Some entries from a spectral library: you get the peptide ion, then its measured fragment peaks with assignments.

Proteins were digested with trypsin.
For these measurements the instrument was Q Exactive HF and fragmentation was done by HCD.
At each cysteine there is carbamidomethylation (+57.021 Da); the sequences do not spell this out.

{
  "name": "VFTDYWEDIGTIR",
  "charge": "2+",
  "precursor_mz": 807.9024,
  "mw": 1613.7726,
  "mz_array": [101.072, 102.056, 104.071, 110.072, 112.087, 115.087, 116.071, 120.081, 122.082, 127.039, 127.087, 129.066, 129.103, 130.087, 136.076, 141.103, 142.087, 143.118, 147.077, 147.113, 155.082, 157.134, 158.093, 159.077, 159.092, 169.097, 169.134, 171.113, 173.129, 175.119, 176.107, 183.113, 183.150, 185.129, 185.165, 186.124, 187.108, 187.145, 189.087, 191.118, 197.129, 199.108, 199.181, 200.140, 201.124, 211.145, 213.087, 213.124, 213.160, 215.139, 217.082, 219.150, 221.129, 226.119, 227.103, 227.176, 228.135, 229.119, 231.098, 231.113, 233.165, 242.150, 243.134, 244.166, 245.129, 247.145, 249.124, 251.068, 251.103, 254.150, 258.145, 261.160, 263.139, 272.172, 284.197, 288.203, 302.058, 337.191, 346.140, 348.192, 350.150, 364.151, 380.145, 389.251, 445.208, 446.273, 463.219, 465.190, 499.220, 559.357, 638.319, 674.384, 743.441, 789.381, 789.425, 803.426, 989.505, 1152.569, 1267.596, 1368.644],
  "intensity_array": [0.075, 0.076, 0.076, 0.191, 0.032, 0.073, 0.060, 1.000, 0.075, 0.044, 0.032, 0.035, 0.200, 0.099, 0.451, 0.038, 0.043, 0.065, 0.034, 0.114, 0.060, 0.054, 0.045, 0.032, 0.157, 0.049, 0.055, 0.060, 0.076, 0.390, 0.038, 0.047, 0.065, 0.069, 0.089, 0.033, 0.110, 0.061, 0.032, 0.069, 0.065, 0.041, 0.098, 0.034, 0.088, 0.051, 0.039, 0.035, 0.082, 0.081, 0.100, 0.700, 0.060, 0.072, 0.043, 0.114, 0.056, 0.062, 0.032, 0.036, 0.036, 0.038, 0.039, 0.033, 0.033, 0.380, 0.086, 0.109, 0.040, 0.039, 0.036, 0.032, 0.034, 0.037, 0.034, 0.067, 0.035, 0.031, 0.081, 0.054, 0.063, 0.100, 0.094, 0.043, 0.034, 0.214, 0.049, 0.038, 0.036, 0.400, 0.032, 0.210, 0.040, 0.081, 0.086, 0.312, 0.443, 0.203, 0.145, 0.257],
  "ion": ["", "immonium E", "", "", "immonium R-NH3", "", "", "immonium F", "", "", "", "", "", "", "immonium Y", "", "", "internal IG-CO", "", "", "", "", "y1-NH3", "internal GT", "immonium W", "", "", "internal IG", "", "y1", "", "", "", "", "", "", "", "internal TI-CO", "internal TD-CO", "", "internal TI-H2O", "", "", "", "internal DI-CO", "", "", "", "", "internal TI", "internal TD", "a2", "internal FT-CO", "", "", "", "", "internal DI", "", "internal FT-H2O", "", "", "", "", "", "b2", "internal FT", "", "", "", "", "", "", "", "", "y2", "", "", "internal FTD-H2O", "b3", "internal YW", "internal FTD", "internal TDY", "y3", "b4-H2O", "y4", "b4", "", "", "y5", "", "y6", "", "", "", "y7", "y8", "y9", "y10", "y11"]
}
Estimated probability: 0.99